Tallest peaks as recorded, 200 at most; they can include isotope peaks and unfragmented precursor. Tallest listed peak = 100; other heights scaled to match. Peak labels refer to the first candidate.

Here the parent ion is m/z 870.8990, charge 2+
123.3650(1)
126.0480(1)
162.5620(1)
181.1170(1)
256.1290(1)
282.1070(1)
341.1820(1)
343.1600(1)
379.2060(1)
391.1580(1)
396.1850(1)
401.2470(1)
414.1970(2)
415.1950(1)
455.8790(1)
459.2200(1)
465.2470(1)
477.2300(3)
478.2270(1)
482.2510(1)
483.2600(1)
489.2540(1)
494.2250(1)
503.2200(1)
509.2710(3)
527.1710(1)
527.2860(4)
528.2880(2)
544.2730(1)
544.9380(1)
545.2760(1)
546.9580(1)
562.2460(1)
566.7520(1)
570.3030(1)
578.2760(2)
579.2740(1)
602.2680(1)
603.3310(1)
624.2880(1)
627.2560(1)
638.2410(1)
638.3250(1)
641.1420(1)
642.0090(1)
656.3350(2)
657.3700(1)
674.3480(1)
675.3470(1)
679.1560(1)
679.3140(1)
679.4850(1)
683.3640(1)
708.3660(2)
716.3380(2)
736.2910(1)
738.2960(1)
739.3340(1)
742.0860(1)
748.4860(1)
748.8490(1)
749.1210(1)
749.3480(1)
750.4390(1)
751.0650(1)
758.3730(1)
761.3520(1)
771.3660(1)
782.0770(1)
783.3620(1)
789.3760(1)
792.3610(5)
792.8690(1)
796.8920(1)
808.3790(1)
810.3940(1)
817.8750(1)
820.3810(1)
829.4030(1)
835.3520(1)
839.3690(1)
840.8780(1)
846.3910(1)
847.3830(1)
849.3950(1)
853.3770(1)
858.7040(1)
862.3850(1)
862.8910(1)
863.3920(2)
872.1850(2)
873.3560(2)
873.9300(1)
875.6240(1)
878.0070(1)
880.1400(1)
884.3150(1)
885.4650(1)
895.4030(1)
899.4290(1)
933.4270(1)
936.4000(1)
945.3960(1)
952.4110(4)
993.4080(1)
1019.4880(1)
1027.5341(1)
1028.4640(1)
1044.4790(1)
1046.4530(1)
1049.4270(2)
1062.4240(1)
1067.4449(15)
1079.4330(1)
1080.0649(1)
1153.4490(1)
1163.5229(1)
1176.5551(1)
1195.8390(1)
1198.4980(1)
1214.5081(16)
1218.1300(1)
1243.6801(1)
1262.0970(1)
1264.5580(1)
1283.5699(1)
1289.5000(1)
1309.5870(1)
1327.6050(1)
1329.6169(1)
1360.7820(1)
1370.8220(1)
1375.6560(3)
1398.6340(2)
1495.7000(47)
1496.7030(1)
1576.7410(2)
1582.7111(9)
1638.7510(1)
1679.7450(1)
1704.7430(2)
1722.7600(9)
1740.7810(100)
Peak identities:
ion	m/z
y4	477.2300
y5	578.2760
y6	679.3140
y7	808.3790
y8	895.4030
y9	952.4110
y10	1067.4449
y11	1214.5081
y12	1327.6050
y13	1398.6340
y14	1495.7000
y15	1582.7111
b4	343.1600
b5	414.1970
b6	527.2860
b7	674.3480
b8	789.3760
b9	846.3910
b10	933.4270
b12	1163.5229
b13	1264.5580
y4-H2O	459.2200
y10-H2O	1049.4270
y12-H2O	1309.5870
y14-H2O^2	739.3340
y15-NH3^2	783.3620
b5-H2O	396.1850
b6-H2O	509.2710
b7-H2O	656.3350
b8-H2O	771.3660
precursor-NH3^2	862.3850
precursor	1740.7810
internal SPA	256.1290
internal PALFD	544.2730
b6 13C	528.2880
y5 13C	579.2740
precursor-NH3^2 13C	862.8910
y14 13C	1496.7030
Candidate peptides: {"GTSPALFDGSETTTNDK": "near certain, 99%"}
Modifications: none
Calculated monoisotopic mass: 1739.7850 Da
Matched intensity: 76%
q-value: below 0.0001
Protein: triacylglycerol lipase (PDIGIT_LOCUS13692, A0A9W4UQY4)
Residues: 283-299
Observed mass: 1739.783 Da
Order not shown by the fragments: G1-T2, T14-K17

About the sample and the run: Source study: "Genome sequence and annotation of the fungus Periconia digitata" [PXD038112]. The sample originates from Periconia digitata. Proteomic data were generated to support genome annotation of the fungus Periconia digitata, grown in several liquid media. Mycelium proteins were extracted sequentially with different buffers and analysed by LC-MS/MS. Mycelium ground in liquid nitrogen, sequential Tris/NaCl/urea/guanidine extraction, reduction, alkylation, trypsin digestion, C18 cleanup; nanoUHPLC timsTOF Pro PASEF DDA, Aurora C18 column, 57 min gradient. Conditions of this sample: strain: Y3 (CNCM I-4278); material: mycelium. The enzyme used for digestion was trypsin. MS used: timsTOF Pro.